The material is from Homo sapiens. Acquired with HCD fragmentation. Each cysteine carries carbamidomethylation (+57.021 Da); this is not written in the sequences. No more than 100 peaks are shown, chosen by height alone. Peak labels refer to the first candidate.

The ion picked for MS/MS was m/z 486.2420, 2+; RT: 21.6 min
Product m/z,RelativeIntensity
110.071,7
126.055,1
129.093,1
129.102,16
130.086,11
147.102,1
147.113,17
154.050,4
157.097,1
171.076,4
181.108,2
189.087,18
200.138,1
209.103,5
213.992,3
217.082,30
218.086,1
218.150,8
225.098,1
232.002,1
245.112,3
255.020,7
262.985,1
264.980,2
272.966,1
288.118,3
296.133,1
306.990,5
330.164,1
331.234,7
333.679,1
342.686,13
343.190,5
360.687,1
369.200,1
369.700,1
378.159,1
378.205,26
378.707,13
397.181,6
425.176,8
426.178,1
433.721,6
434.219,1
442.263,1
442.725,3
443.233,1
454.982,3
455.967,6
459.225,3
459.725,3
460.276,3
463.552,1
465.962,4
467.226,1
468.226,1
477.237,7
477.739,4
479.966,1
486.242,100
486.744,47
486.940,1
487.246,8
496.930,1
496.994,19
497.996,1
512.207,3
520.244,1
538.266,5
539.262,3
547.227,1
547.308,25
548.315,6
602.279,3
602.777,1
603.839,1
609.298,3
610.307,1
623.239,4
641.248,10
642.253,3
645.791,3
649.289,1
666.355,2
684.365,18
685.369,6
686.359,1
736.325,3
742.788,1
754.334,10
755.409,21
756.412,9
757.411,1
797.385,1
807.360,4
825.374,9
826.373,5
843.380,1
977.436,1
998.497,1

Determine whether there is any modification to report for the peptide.
Modifications to report: none.

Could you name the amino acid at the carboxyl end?
The residue is lysine (K).

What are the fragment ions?
ion	m/z
immonium H	110.071
y1-H2O	129.102
y1-NH3	130.086
y1	147.113
int AH-CO	181.108
a2	189.087
y2-H2O	200.138
int AH	209.103
b2	217.082
b2 13C	218.086
y2	218.150
int HS	225.098
b3	288.118
int AHS	296.133
int SEL	330.164
y3	331.234
y6-H2O++	333.679
y6++	342.686
y6++ 13C	343.190
y7-H2O++	369.200
y7-H2O++ 13C	369.700
y7++	378.205
y7++ 13C	378.707
a4	397.181
b4	425.176
b4 13C	426.178
y8-H2O++	433.721
y8-H2O++ 13C	434.219
y4-H2O	442.263
y8++	442.725
y4	460.276
int HSEL	467.226
parent-H2O++	477.237
parent-H2O++ 13C	477.739
parent++	486.242
parent++ 13C	486.744
parent++ 13C2	487.246
b5	512.207
y5	547.308
y5 13C	548.315
b6-H2O	623.239
b6	641.248
b6 13C	642.253
y6-H2O	666.355
y6	684.365
y6 13C	685.369
b7-H2O	736.325
b7	754.334
y7	755.409
y7 13C	756.412
y7 13C2	757.411
b8-H2O	807.360
b8	825.374
b8 13C	826.373

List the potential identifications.
SEAHSELAK
How sure: almost certain

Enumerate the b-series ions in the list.
b2, b3, b4, b5, b6, b7 and b8.

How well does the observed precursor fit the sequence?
-2.6 ppm, based on a calculated m/z of 486.2433.